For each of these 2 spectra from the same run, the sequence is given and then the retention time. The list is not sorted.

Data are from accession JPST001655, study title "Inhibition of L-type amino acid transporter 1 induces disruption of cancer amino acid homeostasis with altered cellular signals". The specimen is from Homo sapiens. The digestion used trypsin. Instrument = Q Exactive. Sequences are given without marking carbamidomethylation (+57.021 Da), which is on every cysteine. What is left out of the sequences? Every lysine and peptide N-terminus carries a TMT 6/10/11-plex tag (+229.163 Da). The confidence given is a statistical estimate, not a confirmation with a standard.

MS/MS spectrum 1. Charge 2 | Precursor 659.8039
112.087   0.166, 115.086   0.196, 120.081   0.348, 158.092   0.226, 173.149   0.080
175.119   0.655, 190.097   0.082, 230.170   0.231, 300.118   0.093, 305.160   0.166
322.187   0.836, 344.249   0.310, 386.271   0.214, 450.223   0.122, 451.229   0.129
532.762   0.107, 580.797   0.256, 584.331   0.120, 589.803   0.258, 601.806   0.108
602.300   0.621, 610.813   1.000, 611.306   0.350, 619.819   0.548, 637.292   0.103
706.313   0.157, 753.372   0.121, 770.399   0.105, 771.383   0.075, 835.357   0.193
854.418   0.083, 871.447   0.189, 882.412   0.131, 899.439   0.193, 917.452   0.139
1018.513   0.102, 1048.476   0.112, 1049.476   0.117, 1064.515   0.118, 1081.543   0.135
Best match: RES[+79.9663]GEEFR
Probability: 0.99
Assigned peaks:
imm R-NH3 112.087
imm F 120.081
y_1-NH3 158.092
y_1 175.119
cleaved tag 230.170
y_2-NH3 305.160
y_2 322.187
b_1 386.271
b_6-H3PO4^2+ 450.223
y_3 451.229
b_3-H3PO4 584.331
precursor-H3PO4^2+ 610.813
y_5 637.292
y_6-H3PO4 706.313
b_5-H3PO4 770.399
y_7-H3PO4 835.357
b_6-H3PO4 899.439
Retention time: 37.2 min

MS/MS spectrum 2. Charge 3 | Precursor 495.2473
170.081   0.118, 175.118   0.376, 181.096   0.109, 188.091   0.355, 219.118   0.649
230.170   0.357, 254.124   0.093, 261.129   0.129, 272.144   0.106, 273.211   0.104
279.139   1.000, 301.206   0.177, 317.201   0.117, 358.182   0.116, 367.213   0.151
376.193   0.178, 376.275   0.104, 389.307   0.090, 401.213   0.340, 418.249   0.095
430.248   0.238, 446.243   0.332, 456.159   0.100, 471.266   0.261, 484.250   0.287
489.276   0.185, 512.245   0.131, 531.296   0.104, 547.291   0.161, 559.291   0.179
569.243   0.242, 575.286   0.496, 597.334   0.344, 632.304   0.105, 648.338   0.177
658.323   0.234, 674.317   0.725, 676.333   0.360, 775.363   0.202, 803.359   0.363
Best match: SEETLLT[+79.9663]PER
Probability: 0.99
Assigned peaks:
y_1 175.118
cleaved tag 230.170
b_1 317.201
y_3 401.213
a_2 418.249
b_2 446.243
y_4-H3PO4 484.250
a_3 547.291
b_3 575.286
y_5-H3PO4 597.334
a_4 648.338
b_4-H2O 658.323
b_4 676.333
Retention time: 57.2 min